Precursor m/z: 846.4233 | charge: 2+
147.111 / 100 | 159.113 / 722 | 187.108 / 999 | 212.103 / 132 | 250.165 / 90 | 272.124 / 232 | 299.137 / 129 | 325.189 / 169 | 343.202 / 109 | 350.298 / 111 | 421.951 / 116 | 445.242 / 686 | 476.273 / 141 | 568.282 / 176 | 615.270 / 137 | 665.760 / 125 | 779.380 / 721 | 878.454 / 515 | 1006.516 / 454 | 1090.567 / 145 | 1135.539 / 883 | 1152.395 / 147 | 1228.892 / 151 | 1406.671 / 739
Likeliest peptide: SVVDGVEQVSSEESIK, 99%
Modified residues: none
Formula: C70H118N18O30
Error: +3.5 ppm
From protein: cysteine synthase (Bd1710, Q6MMC6)
Position in protein: 235-250
Precursor neutral mass: 1690.832 Da
Order not fixed by the main ion series: S1-V2, D4-V6, S10-E12, E13-I15
Annotated peaks:
* 147.111 = y1
* 159.113 = a2
* 187.108 = b2
* 272.124 = internal-VDG
* 476.273 = y4
* 568.282 = y10++
* 779.380 = y7
* 878.454 = y8
* 1006.516 = y9
* 1135.539 = y10
* 1406.671 = y13

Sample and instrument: Recorded for this sample: organism: Bdellovibrio bacteriovorus; material: cells; extract: whole cell extract; method: Q Exactive, HCD, 120 min gradient. Digestion: trypsin. Which fragmentation method? HCD.